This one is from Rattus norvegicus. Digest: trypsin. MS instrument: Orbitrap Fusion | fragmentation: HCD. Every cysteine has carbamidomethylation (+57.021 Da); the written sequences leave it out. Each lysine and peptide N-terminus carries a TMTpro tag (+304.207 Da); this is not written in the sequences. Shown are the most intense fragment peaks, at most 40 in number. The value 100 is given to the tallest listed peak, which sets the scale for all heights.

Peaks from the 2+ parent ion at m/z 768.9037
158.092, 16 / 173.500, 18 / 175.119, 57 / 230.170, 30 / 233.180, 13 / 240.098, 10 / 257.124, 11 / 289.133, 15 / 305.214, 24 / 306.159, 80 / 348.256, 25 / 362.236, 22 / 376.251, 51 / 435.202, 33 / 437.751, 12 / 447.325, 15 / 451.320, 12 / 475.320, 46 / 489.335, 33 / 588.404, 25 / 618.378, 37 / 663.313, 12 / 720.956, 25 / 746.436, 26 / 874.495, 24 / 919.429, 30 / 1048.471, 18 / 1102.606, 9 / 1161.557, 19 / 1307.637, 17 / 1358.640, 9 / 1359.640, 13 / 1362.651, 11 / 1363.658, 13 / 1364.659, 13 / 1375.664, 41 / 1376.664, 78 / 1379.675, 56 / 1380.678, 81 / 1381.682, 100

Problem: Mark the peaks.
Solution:
* 175.119 = y1
* 306.159 = y2
* 435.202 = y3
* 663.313 = y5
* 919.429 = y7
* 1048.471 = y8
* 1161.557 = y9
* 376.251 = b1
* 489.335 = b2
* 618.378 = b3
* 746.436 = b4
* 874.495 = b5
* 1102.606 = b7
* 158.092 = y1-NH3
* 289.133 = y2-NH3
* 348.256 = a1
* 257.124 = internal-QQ
* 305.214 = whole tag

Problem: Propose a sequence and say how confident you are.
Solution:
  ALEQQVEEMR, probability 99%

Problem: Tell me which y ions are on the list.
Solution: y1, y2, y3, y5, y7, y8 and y9.